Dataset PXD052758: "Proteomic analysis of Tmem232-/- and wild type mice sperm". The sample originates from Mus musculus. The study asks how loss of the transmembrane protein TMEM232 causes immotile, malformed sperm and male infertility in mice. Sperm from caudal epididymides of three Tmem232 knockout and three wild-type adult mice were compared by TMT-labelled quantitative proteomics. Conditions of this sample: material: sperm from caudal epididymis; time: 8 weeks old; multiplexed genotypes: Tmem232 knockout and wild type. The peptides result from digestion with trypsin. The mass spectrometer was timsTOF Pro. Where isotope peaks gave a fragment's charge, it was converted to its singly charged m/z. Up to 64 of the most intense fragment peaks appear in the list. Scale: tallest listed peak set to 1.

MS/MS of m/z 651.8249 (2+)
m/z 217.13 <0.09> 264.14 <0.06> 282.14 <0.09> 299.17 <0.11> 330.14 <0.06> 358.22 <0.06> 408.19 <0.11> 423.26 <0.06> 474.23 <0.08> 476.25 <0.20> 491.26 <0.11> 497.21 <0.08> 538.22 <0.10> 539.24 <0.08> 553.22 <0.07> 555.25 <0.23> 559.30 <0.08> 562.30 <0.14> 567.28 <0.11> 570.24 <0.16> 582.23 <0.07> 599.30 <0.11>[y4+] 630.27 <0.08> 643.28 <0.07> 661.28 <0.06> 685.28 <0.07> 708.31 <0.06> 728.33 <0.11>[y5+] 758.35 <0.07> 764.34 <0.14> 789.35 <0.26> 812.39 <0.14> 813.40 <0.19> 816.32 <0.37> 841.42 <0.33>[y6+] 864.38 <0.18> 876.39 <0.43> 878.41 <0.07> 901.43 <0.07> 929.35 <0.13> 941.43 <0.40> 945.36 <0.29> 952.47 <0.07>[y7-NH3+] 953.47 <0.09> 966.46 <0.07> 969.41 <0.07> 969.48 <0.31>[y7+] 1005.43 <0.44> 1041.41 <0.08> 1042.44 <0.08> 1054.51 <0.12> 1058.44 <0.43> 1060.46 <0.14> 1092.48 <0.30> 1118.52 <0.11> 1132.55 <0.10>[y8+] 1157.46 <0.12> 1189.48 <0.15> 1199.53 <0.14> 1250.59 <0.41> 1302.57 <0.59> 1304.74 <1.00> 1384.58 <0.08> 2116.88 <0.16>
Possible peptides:
- GIYQIEWEHK: 0.90
Chemical formula: C61H87N15O17 | Backbone bonds with an ion: 5 of 9 | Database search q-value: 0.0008 | Species: Mus musculus | Neutral mass: 1301.635 Da